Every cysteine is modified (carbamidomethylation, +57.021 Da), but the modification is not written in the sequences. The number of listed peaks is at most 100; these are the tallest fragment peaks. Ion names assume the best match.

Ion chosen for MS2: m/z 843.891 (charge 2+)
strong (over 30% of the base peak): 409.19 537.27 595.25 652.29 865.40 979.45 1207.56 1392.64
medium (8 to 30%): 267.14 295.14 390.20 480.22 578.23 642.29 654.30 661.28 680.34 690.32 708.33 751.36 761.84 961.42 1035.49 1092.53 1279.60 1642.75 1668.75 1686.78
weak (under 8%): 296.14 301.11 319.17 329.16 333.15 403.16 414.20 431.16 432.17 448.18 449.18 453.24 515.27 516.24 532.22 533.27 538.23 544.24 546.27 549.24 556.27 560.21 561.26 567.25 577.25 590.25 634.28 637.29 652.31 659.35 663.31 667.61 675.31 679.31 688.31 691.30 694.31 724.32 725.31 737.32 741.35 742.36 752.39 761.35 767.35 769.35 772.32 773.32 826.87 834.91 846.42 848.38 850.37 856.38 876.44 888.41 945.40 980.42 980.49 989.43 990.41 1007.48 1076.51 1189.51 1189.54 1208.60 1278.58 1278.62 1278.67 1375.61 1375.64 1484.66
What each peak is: {"979.45": "y9", "652.29": "y6", "1207.56": "y11", "1392.64": "y13", "595.25": "b5", "865.40": "y8", "537.27": "y5", "409.19": "b3", "1686.78": "p", "267.14": "a2", "708.33": "b6", "480.22": "b4", "1092.53": "y10", "390.20": "y4", "751.36": "y7", "961.42": "y9-18", "680.34": "a6", "690.32": "b6-18", "578.23": "b5-17", "1035.49": "b9", "295.14": "b2", "761.84": "y14-17^2", "414.20": "NADI internal", "1278.58": "y12", "634.28": "y6-18", "567.25": "a5", "1375.61": "y13-17", "1189.54": "y11-18", "688.31": "y13-17^2", "448.18": "FNAD internal", "848.38": "y8-17", "577.25": "b5-18", "761.35": "y14-18^2", "301.11": "NAD internal", "691.30": "b6-17"}
Possible sequences:
* FFNADINNVDFADGK 0.99
Formula: C76H107N19O25
Calculated mass: 1685.7686 Da
Intensity explained: 68%
Bonds covered: 10 of 14
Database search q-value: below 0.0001
Order not fixed by the main ion series: A12-K15

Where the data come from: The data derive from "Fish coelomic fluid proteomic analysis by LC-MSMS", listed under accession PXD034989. Peptides were produced with trypsin as the protease. The peptides were measured on timsTOF Pro.